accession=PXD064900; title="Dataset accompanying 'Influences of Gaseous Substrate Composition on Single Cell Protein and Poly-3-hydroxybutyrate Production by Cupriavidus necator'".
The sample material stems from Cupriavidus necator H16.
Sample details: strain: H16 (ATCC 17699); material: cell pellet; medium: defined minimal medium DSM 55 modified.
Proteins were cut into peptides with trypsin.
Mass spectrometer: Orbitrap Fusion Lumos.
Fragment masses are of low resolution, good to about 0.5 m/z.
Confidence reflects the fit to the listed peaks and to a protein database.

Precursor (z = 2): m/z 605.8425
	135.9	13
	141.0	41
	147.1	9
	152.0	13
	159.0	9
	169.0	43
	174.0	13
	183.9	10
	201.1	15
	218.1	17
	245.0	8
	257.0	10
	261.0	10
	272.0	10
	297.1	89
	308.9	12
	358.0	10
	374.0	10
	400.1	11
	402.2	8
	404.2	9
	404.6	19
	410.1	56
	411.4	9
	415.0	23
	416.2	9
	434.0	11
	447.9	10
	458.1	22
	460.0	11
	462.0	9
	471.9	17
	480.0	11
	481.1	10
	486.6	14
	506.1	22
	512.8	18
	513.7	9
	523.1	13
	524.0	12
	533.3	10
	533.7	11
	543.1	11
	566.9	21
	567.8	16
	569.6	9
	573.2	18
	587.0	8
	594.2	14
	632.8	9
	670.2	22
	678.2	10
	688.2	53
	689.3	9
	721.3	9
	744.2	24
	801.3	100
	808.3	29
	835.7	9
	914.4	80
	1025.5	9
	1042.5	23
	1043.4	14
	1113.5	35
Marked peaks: {"y1 +K": 147.1, "y2 +A": 218.1, "y4 +AL": 402.2, "y6 +GN": 573.2, "y7 +D": 688.2, "y8 +I": 801.3, "y9 +L": 914.4, "y10 +Q": 1042.5, "y11 +A": 1113.5, "b2 +PA": 169.0, "b3 +Q": 297.1, "b4 +L": 410.1, "b5 +I": 523.1, "y7-H2O": 670.2, "y10-NH3": 1025.5, "b7-NH3": 678.2, "a2": 141.0, "y7 13C": 689.3, "y10 13C": 1043.4}
Putative peptide: PAQLIDGNALAK
Confidence in the match: 99%
Competing matches: nothing close
PTMs: none; Chemical formula: C53H91N15O17; Intensity explained: 53%; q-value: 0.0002; Source protein: Bifunctional protein FolD (folD, Q0KBW5); Observed mass: 1209.670 Da